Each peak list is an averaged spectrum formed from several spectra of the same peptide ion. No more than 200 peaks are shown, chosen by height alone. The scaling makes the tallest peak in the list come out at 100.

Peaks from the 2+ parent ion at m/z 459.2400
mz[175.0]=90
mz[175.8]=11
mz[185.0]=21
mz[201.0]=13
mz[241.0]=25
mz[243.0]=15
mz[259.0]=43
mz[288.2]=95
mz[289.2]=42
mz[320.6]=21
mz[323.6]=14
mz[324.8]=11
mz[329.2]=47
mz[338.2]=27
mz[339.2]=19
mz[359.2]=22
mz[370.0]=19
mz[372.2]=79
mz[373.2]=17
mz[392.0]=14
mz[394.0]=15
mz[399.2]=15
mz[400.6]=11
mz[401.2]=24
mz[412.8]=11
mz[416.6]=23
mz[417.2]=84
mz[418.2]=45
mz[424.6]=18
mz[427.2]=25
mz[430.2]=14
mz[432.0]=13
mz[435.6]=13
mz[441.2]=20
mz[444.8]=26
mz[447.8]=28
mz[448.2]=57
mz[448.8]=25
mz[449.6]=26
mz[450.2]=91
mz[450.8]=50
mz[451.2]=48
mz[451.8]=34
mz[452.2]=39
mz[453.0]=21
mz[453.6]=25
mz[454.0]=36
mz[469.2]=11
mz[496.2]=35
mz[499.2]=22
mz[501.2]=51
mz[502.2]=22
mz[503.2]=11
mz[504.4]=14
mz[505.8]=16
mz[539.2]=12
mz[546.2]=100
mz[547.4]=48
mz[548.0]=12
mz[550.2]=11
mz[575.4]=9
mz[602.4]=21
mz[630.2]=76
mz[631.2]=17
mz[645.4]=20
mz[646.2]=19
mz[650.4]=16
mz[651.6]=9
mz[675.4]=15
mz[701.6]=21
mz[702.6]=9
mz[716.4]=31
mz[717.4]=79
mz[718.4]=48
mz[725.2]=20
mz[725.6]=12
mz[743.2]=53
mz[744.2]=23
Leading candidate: Q[Gln->pyro-Glu]FLEELR, 95%
Formula: C42H64N10O13; Calculated mass: 916.4654 Da; Intensity explained: 38%; Cleavages seen: 5 of 6; Residues whose order the peaks leave open: Q1-F2
Interpreted peaks: 175.0 y1, 241.0 b2-18, 259.0 b2, 288.2 y2, 372.2 b3, 373.2 b3 isotope, 399.2 y3-18, 417.2 y3, 450.2 parent-18^2, 501.2 b4, 502.2 b4 isotope, 546.2 y4, 630.2 b5, 631.2 b5 isotope, 743.2 b6, 744.2 b6 isotope

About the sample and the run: Sampled organism(s): Danio rerio. Peptides were fragmented with CID. Low-resolution MS/MS; allow 0.5 m/z on fragment masses.